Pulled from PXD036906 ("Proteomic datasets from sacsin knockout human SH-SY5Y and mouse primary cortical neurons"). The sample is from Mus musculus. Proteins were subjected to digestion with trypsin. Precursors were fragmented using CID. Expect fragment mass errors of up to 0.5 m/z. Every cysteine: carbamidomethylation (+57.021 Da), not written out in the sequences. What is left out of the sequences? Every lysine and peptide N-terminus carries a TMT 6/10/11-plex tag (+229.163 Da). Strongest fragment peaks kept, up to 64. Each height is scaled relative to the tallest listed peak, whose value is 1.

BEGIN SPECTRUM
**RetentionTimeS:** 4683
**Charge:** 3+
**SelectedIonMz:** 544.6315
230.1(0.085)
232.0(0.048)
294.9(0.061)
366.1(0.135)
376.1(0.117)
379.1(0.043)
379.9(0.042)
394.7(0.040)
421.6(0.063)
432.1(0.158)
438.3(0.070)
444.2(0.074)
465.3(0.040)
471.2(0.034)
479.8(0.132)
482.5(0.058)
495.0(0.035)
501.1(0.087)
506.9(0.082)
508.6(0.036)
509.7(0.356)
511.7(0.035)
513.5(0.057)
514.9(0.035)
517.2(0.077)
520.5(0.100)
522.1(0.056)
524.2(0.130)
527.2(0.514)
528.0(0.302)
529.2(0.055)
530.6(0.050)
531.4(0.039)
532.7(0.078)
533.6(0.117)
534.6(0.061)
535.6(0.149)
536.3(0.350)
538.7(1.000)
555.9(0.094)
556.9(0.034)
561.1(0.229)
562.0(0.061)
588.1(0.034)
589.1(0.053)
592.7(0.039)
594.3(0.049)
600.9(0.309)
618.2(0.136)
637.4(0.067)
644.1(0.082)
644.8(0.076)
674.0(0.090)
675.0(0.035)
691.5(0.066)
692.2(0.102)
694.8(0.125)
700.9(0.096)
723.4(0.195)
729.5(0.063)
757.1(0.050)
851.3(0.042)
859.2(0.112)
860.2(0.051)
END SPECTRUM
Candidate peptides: {"EGLDINSLESLGR": 0.99}
Backbone bonds with an ion: 6 of 12; Source protein: Calsyntenin-2 (Clstn2, Q9ER65)
Fragment annotation: y2 at 232.0, y4 at 432.1, y8^2+ at 438.3, b7^2+ at 479.8, a3 at 501.1, b8-H2O^2+ at 527.2, b8^2+ at 536.3, precursor-H2O^3+ at 538.7, y5 at 561.1, y5 M+1 at 562.0, b9^2+ at 600.9, y12^2+ at 637.4, b4 or b10^2+ at 644.1, b11^2+ at 700.9, b5 at 757.1